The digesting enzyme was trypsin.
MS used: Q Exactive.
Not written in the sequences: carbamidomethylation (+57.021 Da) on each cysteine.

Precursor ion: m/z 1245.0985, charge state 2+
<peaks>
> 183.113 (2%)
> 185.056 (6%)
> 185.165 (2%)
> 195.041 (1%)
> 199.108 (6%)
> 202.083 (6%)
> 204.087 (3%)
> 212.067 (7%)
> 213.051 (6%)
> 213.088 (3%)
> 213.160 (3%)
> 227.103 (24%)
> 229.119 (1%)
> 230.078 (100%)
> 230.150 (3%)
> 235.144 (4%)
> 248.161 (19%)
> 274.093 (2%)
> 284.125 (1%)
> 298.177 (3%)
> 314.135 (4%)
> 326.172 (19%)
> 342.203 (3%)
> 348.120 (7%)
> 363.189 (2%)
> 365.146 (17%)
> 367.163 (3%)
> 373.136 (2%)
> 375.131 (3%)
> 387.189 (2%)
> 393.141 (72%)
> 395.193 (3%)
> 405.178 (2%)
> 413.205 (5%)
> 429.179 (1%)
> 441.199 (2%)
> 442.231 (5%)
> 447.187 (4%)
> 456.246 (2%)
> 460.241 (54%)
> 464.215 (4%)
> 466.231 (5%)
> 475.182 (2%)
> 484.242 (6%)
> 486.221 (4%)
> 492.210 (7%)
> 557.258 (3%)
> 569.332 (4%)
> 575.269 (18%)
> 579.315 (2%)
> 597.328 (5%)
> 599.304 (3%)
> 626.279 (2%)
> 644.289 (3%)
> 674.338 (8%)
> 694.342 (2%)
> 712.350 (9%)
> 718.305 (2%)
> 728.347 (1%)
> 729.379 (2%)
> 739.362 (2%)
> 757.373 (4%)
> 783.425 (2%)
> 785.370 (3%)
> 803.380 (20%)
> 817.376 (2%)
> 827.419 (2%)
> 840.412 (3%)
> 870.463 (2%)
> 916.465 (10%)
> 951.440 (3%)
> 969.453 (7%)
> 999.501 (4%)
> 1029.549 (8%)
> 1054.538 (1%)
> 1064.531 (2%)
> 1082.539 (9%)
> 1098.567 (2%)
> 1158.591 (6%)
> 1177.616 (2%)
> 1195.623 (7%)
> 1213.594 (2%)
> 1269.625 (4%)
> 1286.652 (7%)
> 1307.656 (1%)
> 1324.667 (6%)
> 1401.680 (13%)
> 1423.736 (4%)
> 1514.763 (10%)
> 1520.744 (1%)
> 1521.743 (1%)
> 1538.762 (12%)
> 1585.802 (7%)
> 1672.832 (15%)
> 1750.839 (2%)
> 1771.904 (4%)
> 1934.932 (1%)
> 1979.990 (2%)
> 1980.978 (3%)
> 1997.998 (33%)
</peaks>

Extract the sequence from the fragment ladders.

The precursor appears at m/z 1245.0985 with charge 2+; its neutral mass is 2488.182 Da.

y fragments, read from the C-terminus, starting with one water and one proton (19.018):
y2 248.161: +229.143 = perhaps K + T (order unknown)
y3 363.189: +115.028 = D
y4 460.241: +97.052 = P
y5 575.269: +115.028 = D
y6 674.338: +99.069 = V
y7 803.380: +129.042 = E
y8 916.465: +113.085 = L/I
y9 1029.549: +113.084 = L/I
y10 1158.591: +129.042 = E
y11 1286.652: +128.061 = Q
y12 1401.680: +115.028 = D
y13 1514.763: +113.083 = L/I
y14 1585.802: +71.039 = A
y15 1672.832: +87.030 = S
y16 1771.904: +99.072 = V
y18 1997.998: +226.094 = perhaps E + P (order unknown)
Delta mass, final y ion to intact peptide (MH+): 491.19 = an unresolved gap

b series, N-terminal residue first, counted from a proton (1.007):
b2 230.078: +229.071 = perhaps D + N (order unknown)
b3 393.141: +163.063 = Y
b4 492.210: +99.069 = V
b6 718.305: +226.095 = perhaps E + P (order unknown)
b7 817.376: +99.071 = V

Result: <gap 229.071>YV<gap 226.095>VSALDQELLEVDPD<gap 229.143>, incomplete where a mass is shown. Read L as L or I.

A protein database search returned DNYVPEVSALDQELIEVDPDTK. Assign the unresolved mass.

The gap of 229.071 is DN, calculated 229.070.
The gap of 226.095 is PE, calculated 226.095.
The gap of 229.143 is TK, calculated 229.143.
Peptide mass: 2488.186 Da (calculated).

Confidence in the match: firm
Interpreted peaks:
| m/z | ion |
|---|---|
| 248.161 | y2 |
| 363.189 | y3 |
| 460.241 | y4 |
| 575.269 | y5 |
| 674.338 | y6 |
| 803.380 | y7 |
| 916.465 | y8 |
| 1029.549 | y9 |
| 1158.591 | y10 |
| 1286.652 | y11 |
| 1401.680 | y12 |
| 1514.763 | y13 |
| 1585.802 | y14 |
| 1672.832 | y15 |
| 1771.904 | y16 |
| 1997.998 | y18 |
| 999.501 | y18^2 |
| 230.078 | b2 |
| 393.141 | b3 |
| 492.210 | b4 |
| 718.305 | b6 |
| 817.376 | b7 |
| 230.150 | y2-H2O |
| 442.231 | y4-H2O |
| 557.258 | y5-H2O |
| 785.370 | y7-H2O |
| 1269.625 | y11-NH3 |
| 1979.990 | y18-H2O |
| 1980.978 | y18-NH3 |
| 212.067 | b2-H2O |
| 213.051 | b2-NH3 |
| 375.131 | b3-H2O |
| 475.182 | b4-NH3 |
| 202.083 | a2 |
| 365.146 | a3 |
| 464.215 | a4 |
| 199.108 | int(PE-CO) |
| 213.088 | int(DP) |
| 227.103 | int(PE) |
| 229.119 | int(EV) |
| 314.135 | int(PDT) |
| 326.172 | int(VPE) |
| 342.203 | int(IEV) |
| 373.136 | int(DQE) |
| 387.189 | int(EVSA) |
| 413.205 | int(PEVS) |
| 441.199 | int(EVDP) |
| 484.242 | int(PEVSA) |
| 486.221 | int(LDQE) |
| 597.328 | int(PEVSAL) |